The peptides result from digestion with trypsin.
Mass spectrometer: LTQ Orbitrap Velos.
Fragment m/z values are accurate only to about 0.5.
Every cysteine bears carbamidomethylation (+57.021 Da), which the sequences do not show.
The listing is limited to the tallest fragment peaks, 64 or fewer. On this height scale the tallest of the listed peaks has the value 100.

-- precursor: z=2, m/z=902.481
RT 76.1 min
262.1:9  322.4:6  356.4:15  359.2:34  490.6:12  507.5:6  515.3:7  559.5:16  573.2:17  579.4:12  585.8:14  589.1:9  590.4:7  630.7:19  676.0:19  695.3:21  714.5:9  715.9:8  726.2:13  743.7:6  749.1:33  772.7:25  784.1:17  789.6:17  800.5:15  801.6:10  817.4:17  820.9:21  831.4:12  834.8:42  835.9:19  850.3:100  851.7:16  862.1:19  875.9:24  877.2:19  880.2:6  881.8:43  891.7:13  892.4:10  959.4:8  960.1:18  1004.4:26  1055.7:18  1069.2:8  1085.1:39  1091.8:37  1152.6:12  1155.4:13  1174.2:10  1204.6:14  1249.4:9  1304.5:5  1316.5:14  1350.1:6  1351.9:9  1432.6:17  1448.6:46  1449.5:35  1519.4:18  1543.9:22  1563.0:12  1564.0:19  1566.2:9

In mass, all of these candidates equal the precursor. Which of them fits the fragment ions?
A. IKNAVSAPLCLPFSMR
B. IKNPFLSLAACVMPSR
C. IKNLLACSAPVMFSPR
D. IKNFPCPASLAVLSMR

Candidate B, IKNPFLSLAACVMPSR.

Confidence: strong
Annotation:
y2	262.1
b3	356.4
y3	359.2
y5	589.1
b6-H2O	695.3
y6	749.1
b7	800.5
b7 isotope	801.6
y9	1004.4
b10	1055.7
y10	1091.8
y11	1204.6
y13	1448.6
y13 isotope	1449.5